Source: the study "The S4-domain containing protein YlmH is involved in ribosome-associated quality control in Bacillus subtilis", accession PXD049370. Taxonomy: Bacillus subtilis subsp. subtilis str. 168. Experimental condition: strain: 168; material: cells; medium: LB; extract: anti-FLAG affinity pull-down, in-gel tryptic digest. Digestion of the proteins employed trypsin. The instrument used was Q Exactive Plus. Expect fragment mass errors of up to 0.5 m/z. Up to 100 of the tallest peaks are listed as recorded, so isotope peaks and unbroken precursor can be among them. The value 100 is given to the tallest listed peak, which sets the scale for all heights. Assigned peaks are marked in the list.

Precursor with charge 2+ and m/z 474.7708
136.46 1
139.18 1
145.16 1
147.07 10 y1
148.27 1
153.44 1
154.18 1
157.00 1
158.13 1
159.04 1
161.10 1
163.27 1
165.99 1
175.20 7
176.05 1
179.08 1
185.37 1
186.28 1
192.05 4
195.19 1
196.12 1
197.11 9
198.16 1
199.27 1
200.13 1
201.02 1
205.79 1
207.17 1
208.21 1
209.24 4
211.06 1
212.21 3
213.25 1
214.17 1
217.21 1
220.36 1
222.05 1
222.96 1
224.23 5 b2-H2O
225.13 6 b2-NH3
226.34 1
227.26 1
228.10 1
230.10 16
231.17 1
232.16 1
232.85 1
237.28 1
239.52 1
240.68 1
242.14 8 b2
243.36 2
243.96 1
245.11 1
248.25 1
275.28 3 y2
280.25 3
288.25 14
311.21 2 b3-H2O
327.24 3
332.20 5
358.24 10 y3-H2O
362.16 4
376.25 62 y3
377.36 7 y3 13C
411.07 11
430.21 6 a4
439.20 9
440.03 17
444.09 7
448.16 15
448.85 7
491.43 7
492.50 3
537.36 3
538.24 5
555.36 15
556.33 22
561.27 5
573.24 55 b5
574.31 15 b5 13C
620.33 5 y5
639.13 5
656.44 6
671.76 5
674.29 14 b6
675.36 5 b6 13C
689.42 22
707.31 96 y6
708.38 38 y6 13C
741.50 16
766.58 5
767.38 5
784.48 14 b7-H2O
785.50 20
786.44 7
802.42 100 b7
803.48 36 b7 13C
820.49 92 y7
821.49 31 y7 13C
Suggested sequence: KLSEDTKK
Confidence in the match: 0.99
Modifications: none | Formula: C40H73N11O15 | Calculated mass: 947.5288 Da | Mass error: -1.8 ppm | Intensity explained: 66% | Backbone bonds with an ion: 6 of 7 | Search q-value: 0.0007 | Source protein: Heme-based aerotactic transducer HemAT (hemAT, O07621) | Location: 330-337 | Protein's organism: Bacillus subtilis